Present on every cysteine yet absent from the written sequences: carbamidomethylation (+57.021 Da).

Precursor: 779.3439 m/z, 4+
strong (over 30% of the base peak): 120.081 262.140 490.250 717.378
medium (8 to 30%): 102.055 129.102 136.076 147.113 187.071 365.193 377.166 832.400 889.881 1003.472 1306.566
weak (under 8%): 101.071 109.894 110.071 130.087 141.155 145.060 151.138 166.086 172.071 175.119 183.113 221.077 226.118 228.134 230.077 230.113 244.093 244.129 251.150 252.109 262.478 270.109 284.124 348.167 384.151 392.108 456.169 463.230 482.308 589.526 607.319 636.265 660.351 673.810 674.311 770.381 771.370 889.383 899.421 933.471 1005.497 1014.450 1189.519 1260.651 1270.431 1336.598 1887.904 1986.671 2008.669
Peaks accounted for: y1 +K (147.11) | y2 +D (262.14) | y3 +D (377.17) | y4 +L (490.25) | y6 +GI (660.35) | y7 +G (717.38) | y8 +D (832.40) | y10 +GN (1003.47) | y12 +GE (1189.52) | y13 +F (1336.60) | b2 +IN (228.13) | b3 +H (365.19) | b5 +LE (607.32) | b6 +Y (770.38) | b7 +E (899.42) | b8 +D (1014.45) | b14^2 (889.38) | y1-18 (129.10) | y1-17 (130.09) | y2-18 (244.13) | b3-17 (348.17) | internal GN (172.07) | internal GE (187.07) | internal DN (230.08) | internal DQ (244.09) | internal HL (251.15) | internal NH (252.11) | Imm-Q (101.07) | Imm-E (102.06) | Imm-H (110.07) | Imm-F (120.08) | Imm-Y (136.08) | b14^2+i (889.88)
Match: INHLEYEDQYKDDNFGEGNDGGILDDK at M+1
How sure: 40%
Other candidates: INHLEYEDQ(+0.98)YKDDNFGEGNDGGILDDK 30%; INHLEYEDQYKDDN(+0.98)FGEGNDGGILDDK 15%
Taxon: Homo sapiens

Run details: The biological material was derived from Homo sapiens. Cleavage enzyme: trypsin. The technique used to fragment the peptides was HCD.